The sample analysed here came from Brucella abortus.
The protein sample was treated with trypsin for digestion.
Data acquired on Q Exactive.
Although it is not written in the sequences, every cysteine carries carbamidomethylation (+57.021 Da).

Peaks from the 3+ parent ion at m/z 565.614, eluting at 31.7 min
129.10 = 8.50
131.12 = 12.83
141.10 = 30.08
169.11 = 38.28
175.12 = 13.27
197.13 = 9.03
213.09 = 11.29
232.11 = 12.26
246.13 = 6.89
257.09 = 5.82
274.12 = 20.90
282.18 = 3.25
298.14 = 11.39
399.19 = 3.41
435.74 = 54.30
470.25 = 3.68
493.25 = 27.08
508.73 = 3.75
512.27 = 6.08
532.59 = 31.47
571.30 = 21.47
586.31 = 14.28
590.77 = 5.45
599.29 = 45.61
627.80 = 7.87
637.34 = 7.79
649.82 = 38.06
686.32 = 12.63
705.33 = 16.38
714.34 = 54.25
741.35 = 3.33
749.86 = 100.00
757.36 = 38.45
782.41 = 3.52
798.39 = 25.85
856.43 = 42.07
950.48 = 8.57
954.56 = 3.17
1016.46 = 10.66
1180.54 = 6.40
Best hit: VPAETPDDAGRPQWR
Estimated confidence: 0.99
Modified residues: none
Chemical formula: C73H111N23O24
Calculated mass: 1693.8172 Da
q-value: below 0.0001
Source protein: Conserved domain protein (BruAb1_0660, Q57E99)
Protein positions: 107-121
Species: Brucella abortus
Measured neutral mass: 1693.820 Da
Order not shown by the fragments: P6-D7, A9-R11, P12-W14
Peaks accounted for: 175.12 is y_1, 197.13 is b_2, 213.09 is internal PD, 298.14 is internal PAE, 399.19 is internal PAET, 435.74 is y_7^2, 493.25 is y_8^2, 532.59 is y_14^3, 586.31 is y_4, 590.77 is y_10-17^2, 599.29 is y_10^2, 649.82 is y_11^2, 705.33 is y_12-18^2, 714.34 is y_12^2, 741.35 is y_13-17^2, 749.86 is y_13^2, 782.41 is y_6-17, 798.39 is y_14^2